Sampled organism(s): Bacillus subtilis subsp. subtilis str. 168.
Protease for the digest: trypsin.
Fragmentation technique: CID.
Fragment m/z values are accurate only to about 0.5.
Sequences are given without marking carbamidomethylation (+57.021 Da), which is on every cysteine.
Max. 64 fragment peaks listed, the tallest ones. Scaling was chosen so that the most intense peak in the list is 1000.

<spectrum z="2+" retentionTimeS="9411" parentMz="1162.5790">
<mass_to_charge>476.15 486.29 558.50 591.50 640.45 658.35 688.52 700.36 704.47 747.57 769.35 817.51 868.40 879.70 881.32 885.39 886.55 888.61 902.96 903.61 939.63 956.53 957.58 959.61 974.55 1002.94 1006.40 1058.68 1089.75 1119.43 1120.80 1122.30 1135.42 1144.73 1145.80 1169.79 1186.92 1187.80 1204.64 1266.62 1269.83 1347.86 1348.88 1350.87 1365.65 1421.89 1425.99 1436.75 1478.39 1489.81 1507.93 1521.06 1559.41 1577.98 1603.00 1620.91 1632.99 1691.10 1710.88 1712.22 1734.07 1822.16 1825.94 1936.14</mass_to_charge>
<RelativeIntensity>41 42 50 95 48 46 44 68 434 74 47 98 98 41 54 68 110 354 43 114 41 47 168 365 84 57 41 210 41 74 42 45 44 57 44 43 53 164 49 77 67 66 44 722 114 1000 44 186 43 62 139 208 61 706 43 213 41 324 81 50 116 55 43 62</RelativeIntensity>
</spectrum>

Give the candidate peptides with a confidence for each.
ADAMNMLGVAYEVAAILDTEVK
Estimated confidence: 99%

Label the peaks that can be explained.
y5 (591.50) | y6 (704.47) | y7 (817.51) | y8 (888.61) | y9 (959.61) | y10 (1058.68) | y11 (1187.80) | y12 (1350.87) | y13 (1421.89) | y14 (1521.06) | y15 (1577.98) | y16 (1691.10) | y17 (1822.16) | y18 (1936.14) | b7 (747.57) | b9 (903.61) | b10 (974.55) | b12 (1266.62) | b13 (1365.65) | b14 (1436.75) | b15 (1507.93) | b16 (1620.91) | b17 (1734.07) | y11-18 (1169.79) | b5-17 (486.29) | b9-18 (885.39) | b9-17 (886.55) | b10-18 (956.53) | b10-17 (957.58) | b11-17 (1120.80) | b13-18 (1347.86) | b15-18 (1489.81) | b16-18 (1603.00) | b13-18 13C (1348.88)

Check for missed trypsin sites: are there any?
It has none.